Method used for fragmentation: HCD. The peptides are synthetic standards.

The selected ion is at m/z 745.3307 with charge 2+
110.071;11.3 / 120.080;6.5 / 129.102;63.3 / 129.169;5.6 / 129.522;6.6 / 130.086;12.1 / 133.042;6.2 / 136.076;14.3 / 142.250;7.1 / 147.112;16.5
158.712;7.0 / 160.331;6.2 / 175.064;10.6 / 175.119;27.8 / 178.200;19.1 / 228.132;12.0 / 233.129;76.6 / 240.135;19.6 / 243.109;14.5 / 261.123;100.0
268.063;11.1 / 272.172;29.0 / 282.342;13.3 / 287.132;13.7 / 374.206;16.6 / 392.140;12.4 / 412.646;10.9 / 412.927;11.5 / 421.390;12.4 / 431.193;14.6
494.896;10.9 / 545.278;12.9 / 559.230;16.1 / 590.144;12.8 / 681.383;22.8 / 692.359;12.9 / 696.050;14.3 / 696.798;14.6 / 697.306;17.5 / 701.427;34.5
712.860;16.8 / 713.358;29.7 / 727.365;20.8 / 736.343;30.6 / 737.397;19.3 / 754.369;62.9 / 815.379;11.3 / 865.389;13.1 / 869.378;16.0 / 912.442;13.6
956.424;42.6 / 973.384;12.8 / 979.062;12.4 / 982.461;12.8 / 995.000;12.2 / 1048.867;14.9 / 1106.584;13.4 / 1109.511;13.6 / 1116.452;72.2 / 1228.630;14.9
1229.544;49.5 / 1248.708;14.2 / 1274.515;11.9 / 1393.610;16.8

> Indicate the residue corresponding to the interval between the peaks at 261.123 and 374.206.
The match is leucine or isoleucine (L/I): gap 113.083, residue mass 113.084.

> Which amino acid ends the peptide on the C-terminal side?
Lysine (K)

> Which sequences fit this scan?
PYIC[+57.0215]SDC[+57.0215]GRSFK - 0.99

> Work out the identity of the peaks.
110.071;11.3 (?) / 120.080;6.5 (imm(F)) / 129.102;63.3 (y1-H2O) / 129.169;5.6 (?) / 129.522;6.6 (?) / 130.086;12.1 (y1-NH3) / 133.042;6.2 (imm(C(cam))) / 136.076;14.3 (imm(Y)) / 142.250;7.1 (?) / 147.112;16.5 (y1)
158.712;7.0 (?) / 160.331;6.2 (?) / 175.064;10.6 (?) / 175.119;27.8 (?) / 178.200;19.1 (?) / 228.132;12.0 (?) / 233.129;76.6 (a2) / 240.135;19.6 (?) / 243.109;14.5 (b2-H2O) / 261.123;100.0 (b2)
268.063;11.1 (?) / 272.172;29.0 (?) / 282.342;13.3 (?) / 287.132;13.7 (?) / 374.206;16.6 (b3) / 392.140;12.4 (?) / 412.646;10.9 (?) / 412.927;11.5 (?) / 421.390;12.4 (?) / 431.193;14.6 (?)
494.896;10.9 (?) / 545.278;12.9 (?) / 559.230;16.1 (?) / 590.144;12.8 (?) / 681.383;22.8 (?) / 692.359;12.9 (?) / 696.050;14.3 (?) / 696.798;14.6 (y11²⁺) / 697.306;17.5 (y11²⁺ 13C) / 701.427;34.5 (?)
712.860;16.8 (?) / 713.358;29.7 (?) / 727.365;20.8 (?) / 736.343;30.6 (?) / 737.397;19.3 (?) / 754.369;62.9 (y6) / 815.379;11.3 (?) / 865.389;13.1 (?) / 869.378;16.0 (?) / 912.442;13.6 (?)
956.424;42.6 (y8) / 973.384;12.8 (?) / 979.062;12.4 (?) / 982.461;12.8 (?) / 995.000;12.2 (?) / 1048.867;14.9 (?) / 1106.584;13.4 (?) / 1109.511;13.6 (?) / 1116.452;72.2 (y9) / 1228.630;14.9 (?)
1229.544;49.5 (y10) / 1248.708;14.2 (?) / 1274.515;11.9 (?) / 1393.610;16.8 (?)

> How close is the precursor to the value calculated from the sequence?
From the calculated m/z, 745.3318, an error of -1.4 ppm follows.